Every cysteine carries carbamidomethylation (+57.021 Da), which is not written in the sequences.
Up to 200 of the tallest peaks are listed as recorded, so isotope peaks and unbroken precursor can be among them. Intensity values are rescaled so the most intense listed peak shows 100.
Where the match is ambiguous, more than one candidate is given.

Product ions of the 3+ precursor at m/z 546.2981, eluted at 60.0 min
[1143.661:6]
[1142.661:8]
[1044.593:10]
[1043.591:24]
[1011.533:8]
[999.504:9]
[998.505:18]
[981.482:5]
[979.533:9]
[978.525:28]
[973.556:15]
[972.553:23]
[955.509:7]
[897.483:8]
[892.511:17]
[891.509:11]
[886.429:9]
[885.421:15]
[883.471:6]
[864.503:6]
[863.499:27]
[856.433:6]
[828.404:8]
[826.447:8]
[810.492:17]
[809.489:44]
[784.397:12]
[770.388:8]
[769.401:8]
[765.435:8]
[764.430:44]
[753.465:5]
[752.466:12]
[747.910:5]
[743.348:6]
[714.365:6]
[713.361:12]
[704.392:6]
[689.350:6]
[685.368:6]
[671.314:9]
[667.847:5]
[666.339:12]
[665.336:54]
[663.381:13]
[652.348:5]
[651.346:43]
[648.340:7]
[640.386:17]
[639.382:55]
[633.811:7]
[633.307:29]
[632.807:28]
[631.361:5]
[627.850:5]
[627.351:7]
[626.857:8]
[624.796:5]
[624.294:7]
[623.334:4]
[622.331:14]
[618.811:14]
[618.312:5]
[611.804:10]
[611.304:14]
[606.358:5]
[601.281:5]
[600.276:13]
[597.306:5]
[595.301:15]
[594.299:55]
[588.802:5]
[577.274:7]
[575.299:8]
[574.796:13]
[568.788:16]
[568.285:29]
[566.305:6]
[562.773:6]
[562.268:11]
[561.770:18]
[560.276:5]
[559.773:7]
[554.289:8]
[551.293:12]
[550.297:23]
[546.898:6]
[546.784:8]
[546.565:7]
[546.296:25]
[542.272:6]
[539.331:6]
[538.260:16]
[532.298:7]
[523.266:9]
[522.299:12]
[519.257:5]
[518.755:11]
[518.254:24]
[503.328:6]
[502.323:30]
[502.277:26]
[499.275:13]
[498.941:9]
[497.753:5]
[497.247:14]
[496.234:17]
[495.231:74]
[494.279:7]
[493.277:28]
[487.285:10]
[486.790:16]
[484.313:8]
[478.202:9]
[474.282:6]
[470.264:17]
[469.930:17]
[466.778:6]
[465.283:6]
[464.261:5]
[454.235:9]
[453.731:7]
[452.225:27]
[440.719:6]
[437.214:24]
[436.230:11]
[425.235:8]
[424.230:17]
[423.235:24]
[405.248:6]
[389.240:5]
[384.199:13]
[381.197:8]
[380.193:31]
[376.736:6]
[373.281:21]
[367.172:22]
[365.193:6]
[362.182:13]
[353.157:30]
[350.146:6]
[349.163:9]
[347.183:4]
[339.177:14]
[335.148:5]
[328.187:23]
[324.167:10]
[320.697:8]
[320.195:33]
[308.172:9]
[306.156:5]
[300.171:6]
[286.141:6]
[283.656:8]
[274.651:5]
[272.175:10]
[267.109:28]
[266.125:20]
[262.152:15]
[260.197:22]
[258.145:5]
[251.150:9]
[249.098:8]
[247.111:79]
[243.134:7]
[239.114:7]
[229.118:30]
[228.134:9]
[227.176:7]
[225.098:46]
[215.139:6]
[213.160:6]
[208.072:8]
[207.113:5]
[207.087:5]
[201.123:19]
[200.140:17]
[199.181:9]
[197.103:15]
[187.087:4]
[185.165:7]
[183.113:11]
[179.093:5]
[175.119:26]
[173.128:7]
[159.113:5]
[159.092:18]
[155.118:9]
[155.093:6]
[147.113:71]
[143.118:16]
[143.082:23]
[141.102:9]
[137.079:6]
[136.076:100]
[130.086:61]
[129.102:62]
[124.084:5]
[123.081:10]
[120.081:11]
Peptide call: [+43.0058]-VSHQVAYGLHELLK
Conf.: 0.99
Could also be: n/a
Mods: carbamylation on the N-terminus | Elemental formula: C74H117N21O21 | Cleavages seen: 13 of 13 | Protein: Golgi-specific brefeldin A-resistance guanine nucleotide exchange factor 1 (GBF1, Q92538) | Protein positions: 1239-1252 | Species: Homo sapiens | Order taken from the database: none
Fragment assignments: 136.076 is Y immonium; 495.231 is b4; 147.113 is y1; 129.102 is y1-18; 130.086 is y1-17; 594.299 is b5; 639.382 is y5; 665.336 is b6; 225.098 is int. SH; 809.489 is y7; 320.195 is y5^2+; 380.193 is int. LHE; 353.157 is int. SHQ; 502.323 is y4; 568.285 is b10^2+; 633.307 is b11^2+ M+1; 632.807 is b11^2+; 267.109 is int. HE; 493.277 is int. LHEL; 452.225 is int. SHQV; 546.296 is parent^3+; 437.214 is int. GLHE; 1043.591 is y9; 143.082 is b1; 972.553 is y8; 260.197 is y2; 367.172 is b3; 373.281 is y3; 266.125 is int. HQ; 998.505 is b9; 810.492 is y7 M+1; 469.930 is y12^3+; 200.140 is int. QV-28; 640.386 is y5 M+1; 470.264 is y12^3+ M+1; 496.234 is b4 M+1; 568.788 is b10^2+ M+1; 197.103 is int. SH-28; 973.556 is y8 M+1; 885.421 is b8; 595.301 is b5 M+1; 339.177 is a3; 499.275 is y13^3+ M+1; 362.182 is int. LHE-18; 752.466 is y6; 666.339 is b6 M+1; 522.299 is y9^2+; 436.230 is int. HQVA; 1044.593 is y9 M+1; 324.167 is b6-18^2+; 228.134 is int. QV; 251.150 is int. LH; 349.163 is b3-18; 498.941 is y13^3+; 999.504 is b9 M+1; 886.429 is b8 M+1; 199.181 is int. LL-28; 308.172 is int. GLH; 478.202 is b4-17; 249.098 is int. HE-18; 320.697 is y5^2+ M+1; 484.313 is y4-18; 1142.661 is y10; 381.197 is int. LHE M+1; 828.404 is b7; 626.857 is y11-18^2+; 243.134 is int. EL; 624.294 is b11-17^2+; 239.114 is b4-18^2+; 494.279 is int. LHEL M+1; 633.811 is b11^2+ M+2; 559.773 is b10-17^2+; 577.274 is b5-17; 227.176 is int. LL; 137.079 is Y immonium M+1; 503.328 is y4 M+1; 689.350 is b12^2+; 704.392 is y12^2+; 376.736 is y6^2+; 215.139 is int. EL-28; 365.193 is int. HQV; 405.248 is y7^2+; 1143.661 is y10 M+1; 566.305 is a5; 624.796 is b11-17^2+ M+1; 335.148 is int. SHQ-18; 560.276 is b10-17^2+ M+1; 981.482 is b9-17; 747.910 is y13^2+; 753.465 is y6 M+1; 207.087 is int. SH-18

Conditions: Species: Homo sapiens. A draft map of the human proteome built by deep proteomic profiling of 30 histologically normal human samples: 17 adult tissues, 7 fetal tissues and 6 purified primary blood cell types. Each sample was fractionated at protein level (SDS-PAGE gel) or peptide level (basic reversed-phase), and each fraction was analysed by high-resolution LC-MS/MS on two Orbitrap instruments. Experimental condition: clinical group: histologically normal; time: adult; material: CD4+ T cells; extract: basic reversed-phase peptide fractionation; method: basic reversed-phase fractionation, LTQ Orbitrap Elite; fraction: 01. The proteins had been digested by trypsin. Tandem mass spectra were obtained by HCD.